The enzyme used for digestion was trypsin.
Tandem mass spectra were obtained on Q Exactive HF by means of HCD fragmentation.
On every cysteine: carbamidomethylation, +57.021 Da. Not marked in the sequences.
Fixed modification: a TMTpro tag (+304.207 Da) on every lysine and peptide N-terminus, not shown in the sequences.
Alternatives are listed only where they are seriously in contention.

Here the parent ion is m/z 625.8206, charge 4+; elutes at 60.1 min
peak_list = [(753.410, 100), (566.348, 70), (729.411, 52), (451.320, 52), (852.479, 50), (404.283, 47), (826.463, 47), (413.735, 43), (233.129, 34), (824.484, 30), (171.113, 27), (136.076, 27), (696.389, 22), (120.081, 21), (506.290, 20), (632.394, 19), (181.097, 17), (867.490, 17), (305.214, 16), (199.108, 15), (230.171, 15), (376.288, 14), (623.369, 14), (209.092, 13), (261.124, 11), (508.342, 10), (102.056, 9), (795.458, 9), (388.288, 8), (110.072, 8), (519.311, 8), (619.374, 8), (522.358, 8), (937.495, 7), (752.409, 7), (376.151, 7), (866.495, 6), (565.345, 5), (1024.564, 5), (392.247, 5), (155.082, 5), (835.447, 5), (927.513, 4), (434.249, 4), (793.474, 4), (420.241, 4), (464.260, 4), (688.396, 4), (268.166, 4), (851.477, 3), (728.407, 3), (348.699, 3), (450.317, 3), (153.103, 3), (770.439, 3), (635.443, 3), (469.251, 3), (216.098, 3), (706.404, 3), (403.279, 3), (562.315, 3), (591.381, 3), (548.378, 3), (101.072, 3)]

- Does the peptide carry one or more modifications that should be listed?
  No modifications to list.

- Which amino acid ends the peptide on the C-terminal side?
  K = lysine.

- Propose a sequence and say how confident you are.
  {"SNLSEFDDVQGHPGFDK": "very high"}

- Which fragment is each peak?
  451.320 -> y1, 566.348 -> y2, 770.439 -> y4, 867.490 -> y5, 434.249 -> y5 2+, 392.247 -> b1, 506.290 -> b2, 619.374 -> b3, 706.404 -> b4, 835.447 -> b5, 696.389 -> y3-NH3, 348.699 -> y3-NH3 2+, 753.410 -> y4-NH3, 688.396 -> b4-H2O, 591.381 -> a3, 101.072 -> imm(Q), 102.056 -> imm(E), 110.072 -> imm(H), 120.081 -> imm(F), 305.214 -> whole tag
Probable second peptide in the scan: DVLYASQGIDGK/3 at m/z 625.36, with 508.342 -> y2, 519.311 -> b2, 623.369 -> y3, 632.394 -> b3, 793.474 -> y5, 795.458 -> b4, 866.495 -> b5